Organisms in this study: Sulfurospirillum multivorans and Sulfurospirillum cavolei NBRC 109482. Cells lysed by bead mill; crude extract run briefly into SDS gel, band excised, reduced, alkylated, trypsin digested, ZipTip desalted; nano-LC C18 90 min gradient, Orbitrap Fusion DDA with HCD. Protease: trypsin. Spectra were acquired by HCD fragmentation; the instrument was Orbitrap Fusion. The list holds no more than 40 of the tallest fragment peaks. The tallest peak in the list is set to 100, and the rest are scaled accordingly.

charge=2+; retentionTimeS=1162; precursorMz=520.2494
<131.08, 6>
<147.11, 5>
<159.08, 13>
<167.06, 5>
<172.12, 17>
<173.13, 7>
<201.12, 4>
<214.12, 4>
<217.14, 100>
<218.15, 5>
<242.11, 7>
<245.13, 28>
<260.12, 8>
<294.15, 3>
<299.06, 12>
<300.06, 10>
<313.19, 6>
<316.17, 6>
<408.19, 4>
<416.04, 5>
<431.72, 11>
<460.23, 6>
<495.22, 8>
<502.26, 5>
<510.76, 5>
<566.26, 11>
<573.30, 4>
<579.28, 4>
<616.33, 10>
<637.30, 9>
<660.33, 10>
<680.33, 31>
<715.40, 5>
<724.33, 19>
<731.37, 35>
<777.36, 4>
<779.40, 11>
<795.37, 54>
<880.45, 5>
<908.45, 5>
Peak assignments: 147.11 -> y1; 294.15 -> y2; 408.19 -> y3; 495.22 -> y4; 566.26 -> y5; 637.30 -> y6; 724.33 -> y7; 795.37 -> y8; 908.45 -> y9; 245.13 -> b2; 316.17 -> b3; 502.26 -> y5-CH4SO; 573.30 -> y6-CH4SO; 660.33 -> y7-CH4SO; 731.37 -> y8-CH4SO; 777.36 -> y8-H2O; 217.14 -> a2
Interpretation: MIASAASNM(ox)K
Estimated confidence: secure
Other possibilities: n/a
PTMs: oxidation on M9
Chemical formula: C41H74N12O15S2
Share of listed intensity explained: 61%
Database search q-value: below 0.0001
Source protein: Trigger factor (tig, A0AA86APX4)
Organism: Sulfurospirillum multivorans
Neutral mass: 1038.484 Da
Another precursor seems to contribute: TGTVTM(ox)DVAK (2+, m/z 519.76): 159.08 -> b2; 218.15 -> y2; 260.12 -> b3; 579.28 -> y5; 680.33 -> y6; 779.40 -> y7; 880.45 -> y8